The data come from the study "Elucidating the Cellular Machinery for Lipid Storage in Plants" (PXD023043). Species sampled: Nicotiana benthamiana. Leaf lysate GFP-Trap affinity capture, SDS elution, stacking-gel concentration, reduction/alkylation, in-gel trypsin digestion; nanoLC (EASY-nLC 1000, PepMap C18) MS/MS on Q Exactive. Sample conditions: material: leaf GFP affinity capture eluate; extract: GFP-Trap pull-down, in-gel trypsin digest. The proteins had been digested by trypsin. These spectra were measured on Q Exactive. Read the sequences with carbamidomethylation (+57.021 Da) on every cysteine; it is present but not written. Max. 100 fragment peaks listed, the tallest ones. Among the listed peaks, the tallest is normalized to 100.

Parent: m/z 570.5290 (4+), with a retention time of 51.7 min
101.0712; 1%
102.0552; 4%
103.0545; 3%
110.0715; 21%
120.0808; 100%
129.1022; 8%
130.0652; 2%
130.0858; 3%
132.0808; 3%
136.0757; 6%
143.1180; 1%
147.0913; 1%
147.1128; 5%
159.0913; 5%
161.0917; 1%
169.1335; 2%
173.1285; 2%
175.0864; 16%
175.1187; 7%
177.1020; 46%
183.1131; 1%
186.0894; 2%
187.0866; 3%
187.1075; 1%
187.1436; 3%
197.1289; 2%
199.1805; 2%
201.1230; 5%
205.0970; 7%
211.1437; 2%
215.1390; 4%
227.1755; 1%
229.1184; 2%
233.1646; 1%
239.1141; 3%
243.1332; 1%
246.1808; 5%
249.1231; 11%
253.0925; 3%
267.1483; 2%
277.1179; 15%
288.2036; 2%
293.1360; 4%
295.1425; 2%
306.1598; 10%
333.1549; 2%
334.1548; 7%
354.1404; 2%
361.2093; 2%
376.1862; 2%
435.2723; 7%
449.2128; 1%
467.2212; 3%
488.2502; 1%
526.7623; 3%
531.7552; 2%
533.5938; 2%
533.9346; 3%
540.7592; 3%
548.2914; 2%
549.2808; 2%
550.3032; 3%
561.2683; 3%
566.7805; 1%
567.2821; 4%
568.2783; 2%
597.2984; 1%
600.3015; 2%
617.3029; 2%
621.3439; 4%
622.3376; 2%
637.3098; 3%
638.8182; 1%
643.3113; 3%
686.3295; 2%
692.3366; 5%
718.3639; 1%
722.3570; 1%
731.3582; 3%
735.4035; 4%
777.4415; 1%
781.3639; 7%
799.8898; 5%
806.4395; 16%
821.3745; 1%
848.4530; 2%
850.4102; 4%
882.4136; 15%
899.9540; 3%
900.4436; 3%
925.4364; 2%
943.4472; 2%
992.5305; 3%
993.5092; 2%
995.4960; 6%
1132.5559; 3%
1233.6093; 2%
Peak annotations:
  120.0808 immonium F
  177.1020 a(2)
  110.0715 immonium H
  277.1179 internal FE
  882.4136 y(7)
  249.1231 internal FE-CO
  781.3639 y(6)
  175.1187 y(1)
  205.0970 b(2)
  334.1548 b(3)-H2O
  435.2723 y(3)
  995.4960 y(8)
  201.1230 internal VT
  799.8898 y(13)²⁺
  692.3366 y(17)³⁺
  850.4102 y(14)²⁺
  215.1390 internal IT
  102.0552 immonium E
  621.3439 y(5)
  567.2821 y(14)³⁺
  239.1141 internal TH
  550.3032 y(4)
  187.0866 b(2)-H2O
  731.3582 y(12)²⁺
  187.1436 internal IT-CO
  899.9540 y(15)²⁺
  643.3113 y(16)³⁺
  253.0925 internal HD
  467.2212 internal EVTH
  1132.5559 y(9)
  267.1483 internal FF-CO
  533.5938 y(13)³⁺
  197.1289 internal IT-H2O
  600.3015 y(15)³⁺
  1233.6093 y(10)
  376.1862 internal FEV
  354.1404 internal THD
  288.2036 y(2)
  173.1285 internal VT-CO
  229.1184 internal EV
  617.3029 y(10)²⁺
  295.1425 internal FF
  183.1131 internal VT-H2O
  722.3570 y(12)-H2O²⁺
  566.7805 y(9)²⁺
Leading candidate: GFFEVTHDITHLTCADFLR [99%]
Molecular formula: C103H151N27O30S | Precursor mass error: +1.2 ppm | Matched intensity: 68%